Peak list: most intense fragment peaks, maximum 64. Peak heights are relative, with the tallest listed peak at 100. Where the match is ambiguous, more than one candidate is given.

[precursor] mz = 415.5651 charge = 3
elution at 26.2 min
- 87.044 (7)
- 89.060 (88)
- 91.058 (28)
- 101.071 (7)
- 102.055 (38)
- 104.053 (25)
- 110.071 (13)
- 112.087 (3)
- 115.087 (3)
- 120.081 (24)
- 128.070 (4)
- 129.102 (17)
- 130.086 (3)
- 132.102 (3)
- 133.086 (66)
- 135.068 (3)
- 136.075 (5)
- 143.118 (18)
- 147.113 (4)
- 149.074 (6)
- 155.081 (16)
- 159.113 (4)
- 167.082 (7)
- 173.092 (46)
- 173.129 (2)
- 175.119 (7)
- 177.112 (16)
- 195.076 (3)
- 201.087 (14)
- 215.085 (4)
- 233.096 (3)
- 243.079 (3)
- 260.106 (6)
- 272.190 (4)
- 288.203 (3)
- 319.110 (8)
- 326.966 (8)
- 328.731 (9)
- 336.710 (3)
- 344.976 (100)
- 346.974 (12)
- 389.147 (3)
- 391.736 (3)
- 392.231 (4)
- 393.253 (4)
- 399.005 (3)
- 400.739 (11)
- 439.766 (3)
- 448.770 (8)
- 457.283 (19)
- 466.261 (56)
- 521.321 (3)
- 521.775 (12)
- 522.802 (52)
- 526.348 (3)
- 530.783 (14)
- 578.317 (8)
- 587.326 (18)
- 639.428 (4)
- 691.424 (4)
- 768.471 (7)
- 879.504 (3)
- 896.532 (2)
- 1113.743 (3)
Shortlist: {"AEMQELRVRL": "very high"}
Modified residues: none | Elemental formula: C52H93N17O16S | Precursor error: +2.2 ppm | Matched intensity: 31% | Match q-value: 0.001 | Taxon: Homo sapiens | Precursor neutral mass: 1243.673 Da | Order not fixed by the main ion series: R7-V8
Identified fragments: y1 (132.102); y2 (288.203); y4^2+ (272.190); y5^2+ (328.731); y6^2+ (393.253); y7^2+ (457.283); y8^2+ (522.802); y9^2+ (587.326); b2 (201.087); y4-17 (526.348); y5-17 (639.428); y6-17 (768.471); y7-17 (896.532); y7-17^2+ (448.770); y9-18^2+ (578.317); a2 (173.092); internal-EMQ (389.147); immonium Q (101.071); immonium E (102.055); immonium M (104.053); immonium R-17 (112.087)

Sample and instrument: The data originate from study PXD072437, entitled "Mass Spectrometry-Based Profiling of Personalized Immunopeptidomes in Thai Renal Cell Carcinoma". The analysed material came from Homo sapiens. Sample details: material: kidney tumour tissue; clinical group: renal cell carcinoma; extract: HLA class I immunopeptides (W6/32 immunoprecipitation); fraction: 4. Sample preparation did not include digestion with a protease. Measured on Q Exactive HF.